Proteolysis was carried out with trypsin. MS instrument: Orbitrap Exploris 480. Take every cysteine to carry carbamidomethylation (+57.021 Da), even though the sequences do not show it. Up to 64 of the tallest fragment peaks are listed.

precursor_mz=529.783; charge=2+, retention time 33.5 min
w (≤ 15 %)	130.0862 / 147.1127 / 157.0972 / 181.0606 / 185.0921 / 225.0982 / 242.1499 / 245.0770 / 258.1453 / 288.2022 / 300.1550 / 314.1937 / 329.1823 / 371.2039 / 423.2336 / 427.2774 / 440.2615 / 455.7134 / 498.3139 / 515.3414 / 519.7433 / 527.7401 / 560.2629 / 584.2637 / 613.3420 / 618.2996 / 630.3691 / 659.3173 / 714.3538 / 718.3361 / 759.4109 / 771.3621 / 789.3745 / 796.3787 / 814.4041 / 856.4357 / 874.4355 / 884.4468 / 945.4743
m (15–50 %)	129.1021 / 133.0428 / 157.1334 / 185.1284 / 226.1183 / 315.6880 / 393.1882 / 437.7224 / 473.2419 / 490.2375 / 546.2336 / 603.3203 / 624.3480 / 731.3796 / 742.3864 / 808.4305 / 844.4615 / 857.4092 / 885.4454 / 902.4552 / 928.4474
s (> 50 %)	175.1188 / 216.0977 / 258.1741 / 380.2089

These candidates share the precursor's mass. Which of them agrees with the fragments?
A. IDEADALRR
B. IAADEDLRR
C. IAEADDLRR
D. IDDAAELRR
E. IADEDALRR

The answer is E.

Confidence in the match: 99%
Peak labels:
175.1188: y1
515.3414: y4
258.1741: y4++
630.3691: y5
315.6880: y5++
759.4109: y6
380.2089: y6++
874.4355: y7
437.7224: y7++
945.4743: y8
473.2419: y8++
185.1284: b2
300.1550: b3
884.4468: b8
314.1937: y2-NH3
427.2774: y3-NH3
498.3139: y4-NH3
613.3420: y5-NH3
742.3864: y6-NH3
371.2039: y6-H2O++
857.4092: y7-NH3
928.4474: y8-NH3
157.1334: a2
245.0770: internal-DE
Another precursor seems to contribute: HSPAPQCPSPSPPAR/3 at m/z 529.26, with b2 225.0982, b4 393.1882, y4 440.2615, b5 490.2375, b6 618.2996, y6 624.3480, y8 808.4305